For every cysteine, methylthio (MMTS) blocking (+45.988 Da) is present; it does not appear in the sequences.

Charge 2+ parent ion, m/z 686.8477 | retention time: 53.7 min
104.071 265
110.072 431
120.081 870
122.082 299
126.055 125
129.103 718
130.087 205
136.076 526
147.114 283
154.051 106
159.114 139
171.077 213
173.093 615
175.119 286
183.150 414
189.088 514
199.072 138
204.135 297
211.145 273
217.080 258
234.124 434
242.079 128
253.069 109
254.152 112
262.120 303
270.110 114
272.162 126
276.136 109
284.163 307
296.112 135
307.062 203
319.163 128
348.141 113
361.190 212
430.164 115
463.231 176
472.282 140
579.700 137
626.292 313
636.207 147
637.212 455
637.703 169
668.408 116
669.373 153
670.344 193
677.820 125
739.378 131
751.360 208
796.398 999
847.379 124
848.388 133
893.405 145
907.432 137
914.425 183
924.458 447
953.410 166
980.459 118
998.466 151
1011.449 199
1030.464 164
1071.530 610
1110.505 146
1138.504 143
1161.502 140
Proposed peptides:
  TSIFQGLYSSNR	99%
Modified residues: none; Molecular formula: C60H93N17O20; Calculated monoisotopic mass: 1371.6783 Da; Matched intensity: 36%; Bond coverage: 8 of 11; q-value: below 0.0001; Protein: Growth regulation protein (WHI2, P12611); Location: 213-224; Organism: Saccharomyces cerevisiae; Stretches of unproven order: T1-S2, S9-N11
Fragment ions: 120.081: Imm-F; 136.076: Imm-Y; 171.077: b2-H2O; 175.119: y1; 189.088: b2; 284.163: b3-H2O; 361.190: y6-H2O^2+; 463.231: y4; 626.292: y5; 739.378: y6; 796.398: y7; 907.432: y8-NH3; 924.458: y8; 1071.530: y9

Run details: The analysed material came from Saccharomyces cerevisiae. The sample: material: mitochondria; method: Orbitrap Exploris 480, DDA positive mode. Proteins were digested with trypsin.